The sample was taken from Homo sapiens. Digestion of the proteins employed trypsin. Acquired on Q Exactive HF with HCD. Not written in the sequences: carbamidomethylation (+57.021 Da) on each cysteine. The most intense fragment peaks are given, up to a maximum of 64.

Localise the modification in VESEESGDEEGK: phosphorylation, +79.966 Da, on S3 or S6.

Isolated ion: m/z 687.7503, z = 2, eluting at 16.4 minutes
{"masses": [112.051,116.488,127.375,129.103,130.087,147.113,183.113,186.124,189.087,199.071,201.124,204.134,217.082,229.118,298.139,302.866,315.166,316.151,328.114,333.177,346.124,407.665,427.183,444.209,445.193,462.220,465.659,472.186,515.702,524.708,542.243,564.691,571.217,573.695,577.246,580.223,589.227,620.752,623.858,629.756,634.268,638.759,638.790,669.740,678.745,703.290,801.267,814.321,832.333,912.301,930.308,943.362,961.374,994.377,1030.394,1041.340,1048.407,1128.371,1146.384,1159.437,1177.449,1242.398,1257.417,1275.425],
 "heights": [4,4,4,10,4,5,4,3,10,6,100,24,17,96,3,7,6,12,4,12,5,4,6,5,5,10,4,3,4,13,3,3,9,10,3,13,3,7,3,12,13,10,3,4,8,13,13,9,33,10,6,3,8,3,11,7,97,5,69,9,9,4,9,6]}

The location is S6: VESEES[+79.9663]GDEEGK. Supporting ion data: y8^2+ at 465.659, y7 at 801.267 and y8 at 930.308. Fit: S6, not S3.

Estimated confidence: 99%
Matched peaks: 147.11 [y1] | 204.13 [y2] | 333.18 [y3] | 462.22 [y4] | 577.25 [y5] | 634.27 [y6] | 801.27 [y7] | 930.31 [y8] | 465.66 [y8^2+] | 1146.38 [y10] | 573.70 [y10^2+] | 1275.43 [y11] | 229.12 [b2] | 316.15 [b3] | 445.19 [b4] | 129.10 [y1-H2O] | 130.09 [y1-NH3] | 186.12 [y2-H2O] | 315.17 [y3-H2O] | 444.21 [y4-H2O] | 703.29 [y7-H3PO4] | 832.33 [y8-H3PO4] | 912.30 [y8-H2O] | 961.37 [y9-H3PO4] | 1041.34 [y9-H2O] | 1048.41 [y10-H3PO4] | 1128.37 [y10-H2O] | 524.71 [y10-H3PO4^2+] | 564.69 [y10-H2O^2+] | 1177.45 [y11-H3PO4] | 1257.42 [y11-H2O] | 589.23 [y11-H3PO4^2+] | 298.14 [b3-H2O] | 427.18 [b4-H2O] | 201.12 [a2] | 638.76 [p-H3PO4^2+] | 678.75 [p-H2O^2+] | 189.09 [int(ES-CO)] | 199.07 [int(ES-H2O)] | 217.08 [int(ES)] | 328.11 [int(ESE-H2O)] | 346.12 [int(ESE)]